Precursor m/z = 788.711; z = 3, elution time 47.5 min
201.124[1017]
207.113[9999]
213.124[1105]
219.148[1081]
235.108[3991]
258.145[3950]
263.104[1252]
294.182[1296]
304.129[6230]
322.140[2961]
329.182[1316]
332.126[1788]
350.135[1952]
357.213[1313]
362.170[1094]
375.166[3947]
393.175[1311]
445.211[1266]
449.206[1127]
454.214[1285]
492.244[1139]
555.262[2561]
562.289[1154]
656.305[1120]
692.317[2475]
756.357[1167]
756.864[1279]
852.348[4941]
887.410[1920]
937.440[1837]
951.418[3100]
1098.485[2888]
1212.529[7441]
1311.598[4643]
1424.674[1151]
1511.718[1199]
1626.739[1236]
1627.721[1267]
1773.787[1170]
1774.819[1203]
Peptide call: AYSAVVFDSLVNFVC[Carbamidomethyl]HTC[Carbamidomethyl]FK
Est. probability: 99%
Calculated monoisotopic mass: 2363.1079 Da
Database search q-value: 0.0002
Neutral mass: 2363.111 Da
Ion assignments:
internal SL 201.124
a2+ 207.113
b2+ 235.108
internal SAV 258.145
internal FD 263.104
y2+ 294.182
b3-H2O+ 304.129
b3+ 322.140
internal FDS-H2O 332.126
internal FDS 350.135
internal SAVV 357.213
internal VFD 362.170
b4-H2O+ 375.166
b4+ 393.175
internal VFDS 449.206
y3+ 454.214
b5+ 492.244
y4+ 555.262
y10++ 656.305
y5+ 692.317
y12++ 756.357
y12++ iso1 756.864
y6+ 852.348
y14++ 887.410
y7+ 951.418
y8+ 1098.485
y9+ 1212.529
y10+ 1311.598
y11+ 1424.674
y12+ 1511.718
y13+ 1626.739
y14+ 1773.787

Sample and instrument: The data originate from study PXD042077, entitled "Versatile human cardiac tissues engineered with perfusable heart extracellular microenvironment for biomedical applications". Sample source (organism): Sus scrofa domesticus. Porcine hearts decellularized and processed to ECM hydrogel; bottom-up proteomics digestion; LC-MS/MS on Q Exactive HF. Sample conditions: material: decellularized heart extracellular matrix hydrogel. Digestion: trypsin. Mass spectrometer Q Exactive HF, fragmentation HCD.